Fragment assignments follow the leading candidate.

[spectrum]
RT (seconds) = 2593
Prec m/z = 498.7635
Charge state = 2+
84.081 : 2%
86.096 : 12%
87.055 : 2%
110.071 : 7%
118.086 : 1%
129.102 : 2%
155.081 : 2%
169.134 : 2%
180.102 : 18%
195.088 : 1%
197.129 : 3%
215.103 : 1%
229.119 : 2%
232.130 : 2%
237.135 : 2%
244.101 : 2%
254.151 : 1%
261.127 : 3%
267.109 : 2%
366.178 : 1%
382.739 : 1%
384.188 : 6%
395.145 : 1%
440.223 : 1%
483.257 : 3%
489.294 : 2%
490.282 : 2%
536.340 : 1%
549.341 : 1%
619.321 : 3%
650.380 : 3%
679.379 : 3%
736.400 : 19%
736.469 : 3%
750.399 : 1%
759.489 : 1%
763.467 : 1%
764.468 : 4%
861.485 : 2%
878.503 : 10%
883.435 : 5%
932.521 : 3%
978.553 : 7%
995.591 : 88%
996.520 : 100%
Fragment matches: y1 118.086 | y3 384.188 | y4 483.257 | y6 679.379 | y7 736.400 | y8 883.435 | b2 261.127 | b7 750.399 | b8 2+ 440.223 | y2-H2O 229.119 | y3-H2O 366.178 | b2-CH4SO 197.129 | b3-CH4SO 254.151 | b6-CH4SO 549.341 | precursor 996.520 | imm. L/I 86.096 | imm. H 110.071
Proposed peptides:
* LM[+15.9949]GPVVHEV | 99%
Modified residues: oxidation on M2; Calculated mass: 995.5110 Da; Error: +1.4 ppm; Matched intensity: 50%; Backbone bonds with an ion: 7 of 8; Source protein: Pericentrin (PCNT, O95613); Protein positions: 1755-1763; Observed mass: 995.512 Da; Order not shown by the fragments: P4-V5

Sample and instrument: The sample derives from Homo sapiens. The peptides went into the measurement without being digested by a protease. For these measurements the instrument was Orbitrap Fusion.